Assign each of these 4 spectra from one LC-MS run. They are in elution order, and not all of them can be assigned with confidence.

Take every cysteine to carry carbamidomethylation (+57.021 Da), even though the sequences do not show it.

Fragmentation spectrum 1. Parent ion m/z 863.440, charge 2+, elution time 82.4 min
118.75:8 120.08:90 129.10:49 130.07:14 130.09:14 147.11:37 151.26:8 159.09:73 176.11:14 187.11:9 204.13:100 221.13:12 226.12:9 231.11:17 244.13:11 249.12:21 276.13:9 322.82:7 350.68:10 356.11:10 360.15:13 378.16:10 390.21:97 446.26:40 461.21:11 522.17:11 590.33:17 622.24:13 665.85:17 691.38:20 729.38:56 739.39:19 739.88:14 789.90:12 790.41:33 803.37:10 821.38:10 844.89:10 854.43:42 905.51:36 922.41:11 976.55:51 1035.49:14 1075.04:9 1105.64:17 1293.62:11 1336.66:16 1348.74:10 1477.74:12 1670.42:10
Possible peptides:
* FTEEDKATITSLWGK | 99%
Ions assigned: {"y2": 204.13, "y3": 390.21, "immonium F": 120.08, "immonium W": 159.09, "y9": 976.55, "y1-H2O": 129.10, "precursor-H2O²⁺": 854.43, "y1": 147.11, "y8": 905.51, "b2": 249.12, "y6": 691.38, "y13²⁺": 739.39, "b2-H2O": 231.11, "y12-H2O²⁺": 665.85, "y5": 590.33, "b12": 1336.66, "y1-NH3": 130.09, "b9": 1035.49, "b3-H2O": 360.15, "b5": 622.24, "y13": 1477.74, "y14²⁺": 789.90, "a2": 221.13, "internal-DK": 244.13, "b8": 922.41, "b7": 821.38, "b7-H2O": 803.37, "b3": 378.16, "y2-NH3": 187.11}

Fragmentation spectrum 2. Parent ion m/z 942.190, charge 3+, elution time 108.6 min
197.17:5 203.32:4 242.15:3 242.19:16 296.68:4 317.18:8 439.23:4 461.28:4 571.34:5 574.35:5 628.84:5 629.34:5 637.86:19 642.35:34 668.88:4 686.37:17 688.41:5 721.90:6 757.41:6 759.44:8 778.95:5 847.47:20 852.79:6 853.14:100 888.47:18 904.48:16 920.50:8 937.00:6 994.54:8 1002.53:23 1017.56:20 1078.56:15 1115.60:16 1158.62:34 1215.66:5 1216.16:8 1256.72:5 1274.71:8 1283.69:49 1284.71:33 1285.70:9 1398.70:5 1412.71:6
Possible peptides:
* (ac)-PKKISELDAFLKEPALNEANLSNLK | 90%
Ions assigned: {"y23³⁺": 853.14, "y12": 1283.69, "y21²⁺": 1158.62, "y12²⁺": 642.35, "b11": 1284.71, "y9": 1002.53, "y8": 888.47, "y10": 1115.60, "y2-H2O": 242.19, "y7": 759.44, "y13": 1412.71, "y6": 688.41, "y5": 574.35, "a11": 1256.72, "y4": 461.28}

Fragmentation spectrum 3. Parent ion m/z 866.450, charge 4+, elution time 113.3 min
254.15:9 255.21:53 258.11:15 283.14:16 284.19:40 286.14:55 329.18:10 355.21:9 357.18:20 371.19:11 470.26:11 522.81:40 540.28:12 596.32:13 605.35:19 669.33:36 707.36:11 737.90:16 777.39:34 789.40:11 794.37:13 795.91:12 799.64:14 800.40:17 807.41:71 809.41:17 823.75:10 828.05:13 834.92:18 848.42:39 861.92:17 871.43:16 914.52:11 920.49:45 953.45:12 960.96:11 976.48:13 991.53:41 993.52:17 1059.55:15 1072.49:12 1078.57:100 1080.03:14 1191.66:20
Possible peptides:
* HGKKVADALTNAVAHVDDM(ox)PNALSALSDLHAHK | 60%
* none of these | 40%
Ions assigned: {"y10": 1078.57, "y7": 807.41, "internal-VAD": 286.14, "y8": 920.49, "y9": 991.53, "b25³⁺": 848.42, "y11": 1191.66, "internal-VADA": 357.18, "y5": 605.35, "internal-PNA": 283.14, "internal-ADA": 258.11, "y11²⁺": 596.32, "y7-H2O": 789.40, "internal-ADAL": 371.19, "internal-LTN": 329.18, "y3": 355.21}

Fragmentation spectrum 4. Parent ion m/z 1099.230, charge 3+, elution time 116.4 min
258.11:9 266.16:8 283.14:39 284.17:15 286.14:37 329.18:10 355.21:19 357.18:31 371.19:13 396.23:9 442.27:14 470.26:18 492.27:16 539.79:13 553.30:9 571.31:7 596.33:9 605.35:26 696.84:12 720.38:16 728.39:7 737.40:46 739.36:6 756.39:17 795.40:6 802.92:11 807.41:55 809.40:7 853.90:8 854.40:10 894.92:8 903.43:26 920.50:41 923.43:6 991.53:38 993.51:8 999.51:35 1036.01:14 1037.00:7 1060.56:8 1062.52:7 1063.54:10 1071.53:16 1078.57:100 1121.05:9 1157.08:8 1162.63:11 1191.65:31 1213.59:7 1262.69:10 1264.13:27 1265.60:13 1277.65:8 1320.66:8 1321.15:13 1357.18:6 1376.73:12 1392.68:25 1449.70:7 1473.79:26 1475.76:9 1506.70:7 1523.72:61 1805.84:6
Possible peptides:
* (carb)-KKVADALTNAVAHVDDMPNALSALSDLHAHK | 99%
Ions assigned: {"y10": 1078.57, "y7": 807.41, "y14²⁺": 737.40, "y8": 920.50, "internal-PNA": 283.14, "y9": 991.53, "internal-VAD": 286.14, "y29³⁺": 999.51, "internal-VADA": 357.18, "y11": 1191.65, "y24²⁺": 1264.13, "y14": 1473.79, "y5": 605.35, "y3": 355.21, "y20²⁺": 1071.53, "y4": 492.27, "y6": 720.38, "y2": 284.17, "y19²⁺": 1036.01, "internal-ADAL": 371.19, "y10²⁺": 539.79, "y13": 1376.73, "y15²⁺": 802.92, "y12": 1262.69, "internal-LTN": 329.18, "internal-PNAL": 396.23, "y21²⁺": 1121.05, "y11²⁺": 596.33, "internal-ADA": 258.11, "y2-H2O": 266.16, "y10-H2O": 1060.56, "y25²⁺": 1320.66, "y23²⁺": 1213.59, "y14-H2O²⁺": 728.39, "y20-H2O²⁺": 1062.52}

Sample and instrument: The specimen is from Homo sapiens. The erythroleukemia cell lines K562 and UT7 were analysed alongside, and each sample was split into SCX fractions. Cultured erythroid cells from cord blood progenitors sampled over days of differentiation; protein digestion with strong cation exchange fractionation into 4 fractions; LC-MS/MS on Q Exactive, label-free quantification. Fragmentation | HCD.